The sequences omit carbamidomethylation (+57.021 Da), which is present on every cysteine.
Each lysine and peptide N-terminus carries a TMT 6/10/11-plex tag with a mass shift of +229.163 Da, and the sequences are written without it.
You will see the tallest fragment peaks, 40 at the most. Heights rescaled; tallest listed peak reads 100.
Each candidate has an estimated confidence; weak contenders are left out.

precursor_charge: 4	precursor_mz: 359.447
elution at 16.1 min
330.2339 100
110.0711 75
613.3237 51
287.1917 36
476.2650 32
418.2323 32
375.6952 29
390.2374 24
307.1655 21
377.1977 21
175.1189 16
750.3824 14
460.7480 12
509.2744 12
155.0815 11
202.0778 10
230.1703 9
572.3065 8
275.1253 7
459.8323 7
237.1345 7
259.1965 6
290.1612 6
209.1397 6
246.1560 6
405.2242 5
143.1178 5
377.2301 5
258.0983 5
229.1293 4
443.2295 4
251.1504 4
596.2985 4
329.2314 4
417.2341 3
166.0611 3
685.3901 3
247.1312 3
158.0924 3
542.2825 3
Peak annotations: immonium H (110.0711), y5 (613.3237), b1 (287.1917), y4 (476.2650), b2 (418.2323), y6++ (375.6952), a2 (390.2374), y5++ (307.1655), y3 (377.1977), y1 (175.1189), y6 (750.3824), y8++ (460.7480), y9++ (509.2744), internal PG (155.0815), cleaved tag (230.1703), b4 (572.3065), internal HH (275.1253), internal HV (237.1345), a1 (259.1965), internal HV-CO (209.1397), y2 (246.1560), internal PGIH (405.2242), y2-NH3 (229.1293), internal IH (251.1504), y5-NH3 (596.2985), b5 (685.3901), internal HH-CO (247.1312), y1-NH3 (158.0924), internal PGIHH (542.2825)
Candidates:
1. GMPGIHHVMAR [high, 99%]
Mods: only the fixed ones; Elemental formula: C59[13C]4H104N19[15N]O14S2; Monoisotopic mass: 1433.7587 Da; Share of listed intensity explained: 75%; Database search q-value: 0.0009; Order not shown by the fragments: none

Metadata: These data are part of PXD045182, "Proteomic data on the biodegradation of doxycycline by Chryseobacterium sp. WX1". The sample was sourced from Chryseobacterium sp. P567. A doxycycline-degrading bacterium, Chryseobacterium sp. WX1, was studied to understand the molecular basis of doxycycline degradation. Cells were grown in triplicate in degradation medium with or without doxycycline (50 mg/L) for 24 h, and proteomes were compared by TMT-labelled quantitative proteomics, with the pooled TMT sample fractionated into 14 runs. The sample: strain: WX1; material: cells; time: 24 h; medium: doxycycline degradation medium. The protease used was trypsin. Acquisition: HCD on Orbitrap Exploris 480.